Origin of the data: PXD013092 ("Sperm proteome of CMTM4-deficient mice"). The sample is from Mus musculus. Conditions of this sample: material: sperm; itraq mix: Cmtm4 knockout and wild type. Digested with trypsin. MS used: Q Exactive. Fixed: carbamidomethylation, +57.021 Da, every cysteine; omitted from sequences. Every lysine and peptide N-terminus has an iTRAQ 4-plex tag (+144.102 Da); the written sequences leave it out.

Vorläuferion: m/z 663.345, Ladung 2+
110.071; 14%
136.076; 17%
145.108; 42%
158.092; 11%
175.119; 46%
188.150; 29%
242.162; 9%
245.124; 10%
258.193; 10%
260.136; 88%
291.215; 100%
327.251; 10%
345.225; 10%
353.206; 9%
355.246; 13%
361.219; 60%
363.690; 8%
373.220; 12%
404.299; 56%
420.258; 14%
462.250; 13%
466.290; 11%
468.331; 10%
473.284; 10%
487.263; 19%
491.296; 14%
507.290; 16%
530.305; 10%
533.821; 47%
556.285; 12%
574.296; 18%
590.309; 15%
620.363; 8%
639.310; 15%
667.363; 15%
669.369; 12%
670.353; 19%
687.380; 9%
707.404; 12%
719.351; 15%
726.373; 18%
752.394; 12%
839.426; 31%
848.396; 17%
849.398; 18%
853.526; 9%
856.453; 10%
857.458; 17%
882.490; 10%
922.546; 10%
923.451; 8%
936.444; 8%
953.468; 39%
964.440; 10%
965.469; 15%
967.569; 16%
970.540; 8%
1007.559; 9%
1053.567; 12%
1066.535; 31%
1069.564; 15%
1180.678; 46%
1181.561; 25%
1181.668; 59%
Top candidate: DINSLYDVSR (near certain)
Mods: only the fixed ones | Molecular formula: C54[13C]3H92N15[15N]O20 | Monoisotopic mass: 1324.6745 Da | Backbone bonds with an ion: 7 of 9 | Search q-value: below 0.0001 | Measured neutral mass: 1324.675 Da | Residues the ladder does not order: Y6-D7, V8-S9
Interpreted peaks: 136.076 = imm. Y, 145.108 = whole tag, 158.092 = y1-NH3, 175.119 = y1, 245.124 = y2-NH3, 260.136 = b1, 345.225 = a2, 361.219 = y3, 373.220 = b2, 487.263 = b3, 556.285 = b4-H2O, 574.296 = b4, 639.310 = y5, 669.369 = b5-H2O, 670.353 = b5-NH3, 687.380 = b5, 752.394 = y6, 839.426 = y7, 936.444 = y8-NH3, 953.468 = y8, 965.469 = b7